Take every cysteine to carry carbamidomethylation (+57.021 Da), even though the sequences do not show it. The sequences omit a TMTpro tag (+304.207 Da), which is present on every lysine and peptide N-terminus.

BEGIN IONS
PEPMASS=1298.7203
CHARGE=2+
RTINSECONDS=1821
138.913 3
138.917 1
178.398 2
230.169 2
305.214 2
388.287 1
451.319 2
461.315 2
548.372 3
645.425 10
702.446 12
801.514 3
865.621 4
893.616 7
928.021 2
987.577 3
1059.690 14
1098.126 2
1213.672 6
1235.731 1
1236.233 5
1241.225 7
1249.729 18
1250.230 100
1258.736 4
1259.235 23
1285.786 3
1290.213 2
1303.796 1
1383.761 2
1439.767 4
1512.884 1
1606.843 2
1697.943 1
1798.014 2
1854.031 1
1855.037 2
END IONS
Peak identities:
- 305.214: tag ion
- 451.319: y(1)
- 461.315: b(1)
- 548.372: y(2)
- 645.425: y(3)
- 702.446: y(4)
- 801.514: y(5)
- 865.621: a(2)
- 893.616: b(2)
- 987.577: y(7)
- 1059.690: b(4)-H3PO4
- 1213.672: y(9)
- 1249.729: parent-H3PO4++
- 1285.786: b(6)-H3PO4
- 1290.213: parent-NH3++
- 1383.761: b(6)
- 1439.767: y(11)
- 1697.943: b(10)-H3PO4
- 1854.031: b(12)-H3PO4
- 1855.037: b(12)-H3PO4 13C
Top candidate: RKPS[+79.9663]PEPEGEVGPPK
Chance of being right: 0.99
Modified residues: phosphorylation on S4 | Calculated mass: 2595.4243 Da | Precursor error: +0.7 ppm | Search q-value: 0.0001 | Residues the ladder does not order: P3-S4, P5-E6, P7-E8, G9-E10

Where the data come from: The origin of the sample is Homo sapiens. The sample: extract: phosphopeptide enrichment (Fe-NTA). Digestion: trypsin. Fragmentation: HCD; instrument: Orbitrap Fusion Lumos.